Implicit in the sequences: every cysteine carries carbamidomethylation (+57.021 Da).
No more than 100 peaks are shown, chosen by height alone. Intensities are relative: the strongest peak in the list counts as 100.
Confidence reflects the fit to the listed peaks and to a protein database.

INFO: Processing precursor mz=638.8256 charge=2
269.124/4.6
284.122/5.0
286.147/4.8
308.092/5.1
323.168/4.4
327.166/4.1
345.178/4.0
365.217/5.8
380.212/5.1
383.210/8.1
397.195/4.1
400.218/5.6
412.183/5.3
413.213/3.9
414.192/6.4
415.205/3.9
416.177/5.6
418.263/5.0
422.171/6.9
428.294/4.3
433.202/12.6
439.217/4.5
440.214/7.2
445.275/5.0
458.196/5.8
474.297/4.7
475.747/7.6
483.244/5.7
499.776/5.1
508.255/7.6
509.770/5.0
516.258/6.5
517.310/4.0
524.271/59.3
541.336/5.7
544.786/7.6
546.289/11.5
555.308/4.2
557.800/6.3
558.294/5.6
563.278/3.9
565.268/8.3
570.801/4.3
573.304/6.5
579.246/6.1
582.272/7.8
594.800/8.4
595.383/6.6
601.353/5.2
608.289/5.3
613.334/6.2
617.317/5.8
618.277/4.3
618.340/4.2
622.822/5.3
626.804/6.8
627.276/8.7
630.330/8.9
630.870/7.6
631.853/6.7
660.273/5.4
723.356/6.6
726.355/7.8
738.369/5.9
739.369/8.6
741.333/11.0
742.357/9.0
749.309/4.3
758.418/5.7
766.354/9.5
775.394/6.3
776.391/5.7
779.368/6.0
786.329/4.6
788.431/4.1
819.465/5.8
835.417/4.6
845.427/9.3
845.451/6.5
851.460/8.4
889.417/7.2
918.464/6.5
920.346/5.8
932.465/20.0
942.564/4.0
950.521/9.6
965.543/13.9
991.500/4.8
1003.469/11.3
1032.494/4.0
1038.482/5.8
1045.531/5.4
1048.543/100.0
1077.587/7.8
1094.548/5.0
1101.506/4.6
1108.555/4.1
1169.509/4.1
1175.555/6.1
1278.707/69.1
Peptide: SGSLSADLLEER
Certainty: 0.90
Precursor mass error: +4.7 ppm
Matched intensity: 11%
Cleavages seen: 6 of 11
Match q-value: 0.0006
Source protein: FtsB-related septum formation initiator (ftsB, A0A0H3C891)
Position in protein: 68-79
Species: Caulobacter vibrioides
Measured neutral mass: 1275.637 Da
Order taken from the database: S1-S3, A6-D7, E10-R12
Assignments: 433.202 y3, 546.289 y4, 845.427 y7, 932.465 y8, 1045.531 y9, 345.178 b4, 618.277 b7, 286.147 y2-H2O, 416.177 y3-NH3, 557.800 y10-H2O 2+, 327.166 b4-H2O, 414.192 b5-H2O

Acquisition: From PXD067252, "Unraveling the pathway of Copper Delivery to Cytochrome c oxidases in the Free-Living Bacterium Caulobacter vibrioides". Species: Caulobacter vibrioides NA1000. Proteins were subjected to digestion with trypsin. Tandem mass spectra were obtained on timsTOF Pro.